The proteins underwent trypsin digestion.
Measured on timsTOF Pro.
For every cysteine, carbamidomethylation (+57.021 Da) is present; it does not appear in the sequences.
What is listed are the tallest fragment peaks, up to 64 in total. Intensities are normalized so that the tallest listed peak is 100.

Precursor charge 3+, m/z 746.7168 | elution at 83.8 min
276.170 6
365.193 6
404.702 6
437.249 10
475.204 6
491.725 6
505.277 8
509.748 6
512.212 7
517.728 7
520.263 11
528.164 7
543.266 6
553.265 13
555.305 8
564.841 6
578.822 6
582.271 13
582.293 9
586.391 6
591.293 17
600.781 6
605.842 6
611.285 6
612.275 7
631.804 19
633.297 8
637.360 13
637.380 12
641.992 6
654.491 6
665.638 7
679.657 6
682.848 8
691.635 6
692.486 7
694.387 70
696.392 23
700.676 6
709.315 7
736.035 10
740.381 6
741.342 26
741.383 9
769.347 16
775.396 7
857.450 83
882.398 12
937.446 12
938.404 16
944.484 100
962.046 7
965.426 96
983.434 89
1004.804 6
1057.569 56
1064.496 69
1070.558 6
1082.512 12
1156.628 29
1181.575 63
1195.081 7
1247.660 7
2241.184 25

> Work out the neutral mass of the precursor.
The calculation (m/z − 1.00728) × 3 returns 2237.129 Da.

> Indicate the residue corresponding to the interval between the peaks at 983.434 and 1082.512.
The match is valine (V): gap 99.078, residue mass 99.068.

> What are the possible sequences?
SHPM[Oxidation]LWNTVVLSYGSLVYR
Assignment confidence: almost certain, 99%
Also possible: none in contention

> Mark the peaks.
437.249 y3, 578.822 y10++, 582.271 b5, 582.293 b10-H2O++, 591.293 b10++, 637.360 y5, 694.387 y6, 857.450 y7, 882.398 b7, 944.484 y8, 965.426 b8-H2O, 983.434 b8, 1057.569 y9, 1064.496 b9-H2O, 1082.512 b9, 1156.628 y10, 1181.575 b10

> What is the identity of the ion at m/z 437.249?
Identity of m/z 437.249: y3 - the last 3 residues (VYR), charge 1+.